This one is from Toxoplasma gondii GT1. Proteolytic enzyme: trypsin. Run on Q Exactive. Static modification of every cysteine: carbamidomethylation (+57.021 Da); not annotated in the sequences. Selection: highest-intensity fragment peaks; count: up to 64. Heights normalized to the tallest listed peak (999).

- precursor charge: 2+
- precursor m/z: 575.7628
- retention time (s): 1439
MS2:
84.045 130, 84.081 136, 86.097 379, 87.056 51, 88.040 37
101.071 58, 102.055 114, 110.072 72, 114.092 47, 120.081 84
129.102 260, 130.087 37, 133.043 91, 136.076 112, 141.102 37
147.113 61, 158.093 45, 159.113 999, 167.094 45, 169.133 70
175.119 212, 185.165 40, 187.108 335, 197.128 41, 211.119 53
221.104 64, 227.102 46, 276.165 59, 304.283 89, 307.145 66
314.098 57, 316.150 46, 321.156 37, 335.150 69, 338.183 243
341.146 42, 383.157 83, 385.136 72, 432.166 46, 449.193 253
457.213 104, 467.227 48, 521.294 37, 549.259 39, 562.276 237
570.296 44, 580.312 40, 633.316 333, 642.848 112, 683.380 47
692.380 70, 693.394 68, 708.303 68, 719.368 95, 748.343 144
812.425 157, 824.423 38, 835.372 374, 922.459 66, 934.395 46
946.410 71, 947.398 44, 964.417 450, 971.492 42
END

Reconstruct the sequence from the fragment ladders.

For the precursor at m/z 575.7628 in charge state 2+, the neutral mass is 1149.511 Da.

Reading the y ions from the C-terminus, with water plus a proton (19.018) as the start:
y1 175.119: +156.101 = R
y2 335.150: +160.031 = C(+57.02)
y3 449.193: +114.043 = N
y4 562.276: +113.083 = L/I
y5 633.316: +71.040 = A
y6 748.343: +115.027 = D
y7 835.372: +87.029 = S
y8 964.417: +129.045 = E
From the end of the y ladder to the whole peptide (MH+): 186.10 = a gap that may be S + V (this step gives no order)

b series (read from the N-terminus; start 1.007, a proton):
b2 187.108: +186.101 = a gap that may be S + V (this step gives no order)
b3 316.150: +129.042 = E

Result: <gap 186.101>ESDALNCR, incomplete where a mass is shown. L stands for leucine or isoleucine, which have the same mass.

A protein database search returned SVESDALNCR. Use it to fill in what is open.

SV accounts for the 186.101 gap (calc. 186.100).
The whole peptide comes to 1149.508 Da, against 1149.511 measured.

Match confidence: almost certain
Annotated peaks: 84.045 (immonium E-18), 86.097 (immonium L/I), 87.056 (immonium N), 88.040 (immonium D), 102.055 (immonium E), 133.043 (immonium C(cam)), 158.093 (y1-17), 159.113 (a2), 175.119 (y1), 187.108 (b2), 316.150 (b3), 335.150 (y2), 432.166 (y3-17), 449.193 (y3), 562.276 (y4), 633.316 (y5), 748.343 (y6), 835.372 (y7), 946.410 (y8-18), 947.398 (y8-17), 964.417 (y8)